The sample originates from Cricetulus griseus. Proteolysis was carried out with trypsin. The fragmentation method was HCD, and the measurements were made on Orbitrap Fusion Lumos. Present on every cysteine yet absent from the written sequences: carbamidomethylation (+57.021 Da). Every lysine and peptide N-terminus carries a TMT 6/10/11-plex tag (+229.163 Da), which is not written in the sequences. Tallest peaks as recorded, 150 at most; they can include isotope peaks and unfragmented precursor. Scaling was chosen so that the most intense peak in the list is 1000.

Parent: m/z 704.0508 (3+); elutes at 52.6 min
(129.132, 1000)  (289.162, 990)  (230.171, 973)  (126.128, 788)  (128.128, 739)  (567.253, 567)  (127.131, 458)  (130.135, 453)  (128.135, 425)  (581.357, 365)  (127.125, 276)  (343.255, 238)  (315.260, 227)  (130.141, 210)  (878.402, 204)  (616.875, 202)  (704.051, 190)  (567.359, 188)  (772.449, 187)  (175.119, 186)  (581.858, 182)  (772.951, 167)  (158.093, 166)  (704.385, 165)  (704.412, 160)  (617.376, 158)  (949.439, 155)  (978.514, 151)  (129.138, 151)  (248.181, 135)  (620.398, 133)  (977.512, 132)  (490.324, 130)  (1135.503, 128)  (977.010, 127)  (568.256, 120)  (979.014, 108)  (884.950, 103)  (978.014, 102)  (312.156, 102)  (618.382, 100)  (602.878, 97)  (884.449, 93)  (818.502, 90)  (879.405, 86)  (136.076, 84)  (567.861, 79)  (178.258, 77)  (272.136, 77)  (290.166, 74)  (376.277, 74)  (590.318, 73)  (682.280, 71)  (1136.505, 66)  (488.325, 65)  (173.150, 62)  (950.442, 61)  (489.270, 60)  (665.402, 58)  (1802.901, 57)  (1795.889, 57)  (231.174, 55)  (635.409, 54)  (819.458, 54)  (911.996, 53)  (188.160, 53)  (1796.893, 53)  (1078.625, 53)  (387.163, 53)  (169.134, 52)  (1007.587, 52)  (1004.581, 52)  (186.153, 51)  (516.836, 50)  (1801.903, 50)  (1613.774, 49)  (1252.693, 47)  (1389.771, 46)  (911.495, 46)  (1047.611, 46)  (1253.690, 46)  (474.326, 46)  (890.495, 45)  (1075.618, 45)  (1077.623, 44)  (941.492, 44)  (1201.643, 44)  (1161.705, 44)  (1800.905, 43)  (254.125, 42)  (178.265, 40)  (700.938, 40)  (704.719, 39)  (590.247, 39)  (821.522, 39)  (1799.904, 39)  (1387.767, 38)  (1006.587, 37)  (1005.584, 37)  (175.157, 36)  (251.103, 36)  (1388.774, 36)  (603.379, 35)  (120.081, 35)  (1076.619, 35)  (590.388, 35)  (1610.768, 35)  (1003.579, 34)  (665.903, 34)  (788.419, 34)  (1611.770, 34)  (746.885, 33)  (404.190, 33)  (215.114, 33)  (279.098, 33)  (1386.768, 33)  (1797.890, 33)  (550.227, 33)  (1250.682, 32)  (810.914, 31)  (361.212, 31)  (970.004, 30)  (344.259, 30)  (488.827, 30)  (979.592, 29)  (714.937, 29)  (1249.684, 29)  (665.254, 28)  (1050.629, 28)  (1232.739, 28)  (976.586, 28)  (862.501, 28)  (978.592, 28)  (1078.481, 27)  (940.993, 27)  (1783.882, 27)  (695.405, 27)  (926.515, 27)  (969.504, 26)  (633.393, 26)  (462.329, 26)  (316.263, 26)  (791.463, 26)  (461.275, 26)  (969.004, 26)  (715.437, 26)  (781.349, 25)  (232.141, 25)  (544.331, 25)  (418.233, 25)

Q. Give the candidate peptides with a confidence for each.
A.
#1 IFQKGEAPVDYDGGR, 99%

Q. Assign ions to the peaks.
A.
120.081	immonium F
126.128	tag reporter
127.125	tag reporter
127.131	tag reporter
128.128	tag reporter
128.135	tag reporter
129.132	tag reporter
129.138	tag reporter
130.135	tag reporter
130.141	tag reporter
136.076	immonium Y
158.093	y1-NH3
175.119	y1
215.114	y2-NH3
230.171	cleaved tag
231.174	cleaved tag 13C
232.141	y2
251.103	int(DY-CO)
272.136	y3-NH3
279.098	int(DY)
289.162	y3
290.166	y3 13C
312.156	int(PVD)
315.260	a1
316.263	a1 13C
343.255	b1
344.259	b1 13C
387.163	y4-NH3
404.190	y4
462.329	a2
488.325	b4²⁺
488.827	b4²⁺ 13C
490.324	b2
516.836	b5²⁺
544.331	int(KGE)
550.227	y5-NH3
567.253	y5
568.256	y5 13C
581.357	b6²⁺
581.858	b6²⁺ 13C
590.247	int(PVDYD)
590.388	a3
616.875	b7²⁺
617.376	b7²⁺ 13C
633.393	int(FQK)
665.254	y6-NH3
665.402	b8²⁺
665.903	b8²⁺ 13C
682.280	y6
704.051	parent³⁺
704.385	parent³⁺ 13C
704.719	parent³⁺ 13C2
714.937	b9²⁺
715.437	b9²⁺ 13C
746.885	y12²⁺
772.449	b10²⁺
772.951	b10²⁺ 13C
781.349	y7
810.914	y13²⁺
878.402	y8
879.405	y8 13C
884.449	y14²⁺
884.950	y14²⁺ 13C
911.495	b12²⁺
911.996	b12²⁺ 13C
949.439	y9
950.442	y9 13C
1078.481	y10
1135.503	y11
1136.505	y11 13C
1161.705	b6
1232.739	b7

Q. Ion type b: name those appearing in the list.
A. b1, b2, b4, b5, b6, b7, b8, b9, b10 and b12.

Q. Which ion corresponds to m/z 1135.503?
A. The ion at m/z 1135.503 is y11, corresponding to the last 11 residues (GEAPVDYDGGR), charge 1+.